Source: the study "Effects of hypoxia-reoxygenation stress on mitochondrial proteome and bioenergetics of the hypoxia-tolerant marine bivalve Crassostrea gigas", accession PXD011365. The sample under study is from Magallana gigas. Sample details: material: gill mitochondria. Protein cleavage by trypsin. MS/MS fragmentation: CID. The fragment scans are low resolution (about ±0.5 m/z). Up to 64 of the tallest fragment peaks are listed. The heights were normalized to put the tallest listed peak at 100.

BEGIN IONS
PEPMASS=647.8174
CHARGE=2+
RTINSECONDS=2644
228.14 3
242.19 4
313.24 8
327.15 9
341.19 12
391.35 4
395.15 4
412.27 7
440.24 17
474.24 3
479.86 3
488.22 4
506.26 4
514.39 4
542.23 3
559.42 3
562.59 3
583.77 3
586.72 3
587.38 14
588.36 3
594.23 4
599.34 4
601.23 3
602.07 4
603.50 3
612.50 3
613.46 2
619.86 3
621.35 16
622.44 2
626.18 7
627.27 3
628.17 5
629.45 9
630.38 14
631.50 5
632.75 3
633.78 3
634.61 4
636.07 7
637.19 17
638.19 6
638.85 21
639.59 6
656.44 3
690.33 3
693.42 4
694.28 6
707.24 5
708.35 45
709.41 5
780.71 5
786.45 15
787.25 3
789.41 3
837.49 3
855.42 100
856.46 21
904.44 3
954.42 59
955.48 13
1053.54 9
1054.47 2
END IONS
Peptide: IGAVVFSDDSER [firm]
Mods: none; Molecular formula: C55H87N15O21; Theoretical neutral mass: 1293.6201 Da; Precursor mass error: +0.1 ppm; Bond coverage: 7 of 11; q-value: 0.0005; Precursor neutral mass: 1293.620 Da; Residues whose order the peaks leave open: I1-A3, S10-R12
Peak identities: 391.35 -> y_3, 506.26 -> y_4, 621.35 -> y_5, 708.35 -> y_6, 855.42 -> y_7, 954.42 -> y_8, 1053.54 -> y_9, 242.19 -> b_3, 341.19 -> b_4, 440.24 -> b_5, 587.38 -> b_6, 789.41 -> b_8, 904.44 -> b_9, 488.22 -> y_4-H2O, 690.33 -> y_6-H2O, 656.44 -> b_7-H2O, 313.24 -> a_4, 412.27 -> a_5, 559.42 -> a_6, 638.85 -> precursor-H2O++, 588.36 -> b_6 isotope, 622.44 -> y_5 isotope, 709.41 -> y_6 isotope, 856.46 -> y_7 isotope, 955.48 -> y_8 isotope, 1054.47 -> y_9 isotope